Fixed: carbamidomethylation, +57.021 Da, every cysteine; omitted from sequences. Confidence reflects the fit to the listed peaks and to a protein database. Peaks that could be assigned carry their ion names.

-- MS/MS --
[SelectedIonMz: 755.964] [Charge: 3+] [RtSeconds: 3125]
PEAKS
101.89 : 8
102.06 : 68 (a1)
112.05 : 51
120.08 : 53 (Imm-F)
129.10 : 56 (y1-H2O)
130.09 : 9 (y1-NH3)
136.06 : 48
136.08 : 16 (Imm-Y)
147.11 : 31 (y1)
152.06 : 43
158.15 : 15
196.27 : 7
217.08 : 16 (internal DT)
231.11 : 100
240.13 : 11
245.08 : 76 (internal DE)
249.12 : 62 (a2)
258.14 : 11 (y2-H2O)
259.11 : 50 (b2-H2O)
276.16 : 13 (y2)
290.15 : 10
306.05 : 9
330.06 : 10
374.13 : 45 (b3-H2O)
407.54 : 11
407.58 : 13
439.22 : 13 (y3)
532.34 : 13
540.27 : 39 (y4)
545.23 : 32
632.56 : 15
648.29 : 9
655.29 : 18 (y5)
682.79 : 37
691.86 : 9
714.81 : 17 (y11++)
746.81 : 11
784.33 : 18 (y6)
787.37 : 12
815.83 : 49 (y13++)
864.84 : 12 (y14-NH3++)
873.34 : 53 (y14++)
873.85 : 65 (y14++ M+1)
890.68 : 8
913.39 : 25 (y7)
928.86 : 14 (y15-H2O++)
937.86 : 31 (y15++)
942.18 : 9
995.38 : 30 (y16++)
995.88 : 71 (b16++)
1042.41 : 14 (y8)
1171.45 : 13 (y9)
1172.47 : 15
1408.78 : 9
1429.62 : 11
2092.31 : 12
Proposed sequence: EFDEDSDEKEEEEDTYEK (confidence 0.99)
PTMs: none
Order not shown by the fragments: E1-F2, S6-D7, E8-K9

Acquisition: Biological source: Homo sapiens. Peptides were generated by digestion with trypsin. Fragmented by HCD.